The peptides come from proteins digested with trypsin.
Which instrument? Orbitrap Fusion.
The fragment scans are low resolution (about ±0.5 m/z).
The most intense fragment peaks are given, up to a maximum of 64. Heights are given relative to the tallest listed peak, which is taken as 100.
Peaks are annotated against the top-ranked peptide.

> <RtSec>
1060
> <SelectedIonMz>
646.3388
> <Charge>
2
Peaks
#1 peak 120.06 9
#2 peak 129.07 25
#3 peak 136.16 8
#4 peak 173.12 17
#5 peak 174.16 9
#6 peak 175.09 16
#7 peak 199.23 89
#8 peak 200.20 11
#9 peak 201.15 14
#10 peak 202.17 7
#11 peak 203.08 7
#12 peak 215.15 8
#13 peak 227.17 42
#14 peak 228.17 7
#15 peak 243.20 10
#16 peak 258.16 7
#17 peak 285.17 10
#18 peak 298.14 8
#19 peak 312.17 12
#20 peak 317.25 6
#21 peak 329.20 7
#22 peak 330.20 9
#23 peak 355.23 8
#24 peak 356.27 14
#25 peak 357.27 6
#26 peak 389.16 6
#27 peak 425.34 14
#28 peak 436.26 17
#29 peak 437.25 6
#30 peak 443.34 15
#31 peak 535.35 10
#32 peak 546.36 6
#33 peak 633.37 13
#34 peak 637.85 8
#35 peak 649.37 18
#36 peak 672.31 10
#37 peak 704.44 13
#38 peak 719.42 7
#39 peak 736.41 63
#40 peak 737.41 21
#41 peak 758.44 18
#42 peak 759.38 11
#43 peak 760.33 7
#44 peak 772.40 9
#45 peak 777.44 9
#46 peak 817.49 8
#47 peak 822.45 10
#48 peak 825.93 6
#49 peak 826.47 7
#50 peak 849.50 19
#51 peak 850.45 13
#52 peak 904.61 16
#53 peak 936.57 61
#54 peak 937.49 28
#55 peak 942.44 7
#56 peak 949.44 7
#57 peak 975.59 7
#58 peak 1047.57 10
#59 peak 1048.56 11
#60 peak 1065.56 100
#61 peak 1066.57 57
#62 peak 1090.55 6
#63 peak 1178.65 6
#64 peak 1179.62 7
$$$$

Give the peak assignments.
175.09 = y1, 436.26 = y3, 535.35 = y4, 649.37 = y5, 736.41 = y6, 849.50 = y7, 936.57 = y8, 1065.56 = y9, 1178.65 = y10, 227.17 = b2, 356.27 = b3, 443.34 = b4, 258.16 = y2-H2O, 719.42 = y6-NH3, 1047.57 = y9-H2O, 1048.56 = y9-NH3, 425.34 = b4-H2O, 199.23 = a2, 437.25 = y3 isotope, 737.41 = y6 isotope, 850.45 = y7 isotope, 937.49 = y8 isotope, 1066.57 = y9 isotope

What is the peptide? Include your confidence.
* IIESLSNVC[Carbamidomethyl]TR (confidence 99%)

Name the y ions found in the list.
y1, y3, y4, y5, y6, y7, y8, y9 and y10.

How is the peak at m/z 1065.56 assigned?
At m/z 1065.56 the ion is y9, which denotes the last 9 residues (ESLSNVCTR), charge 1+.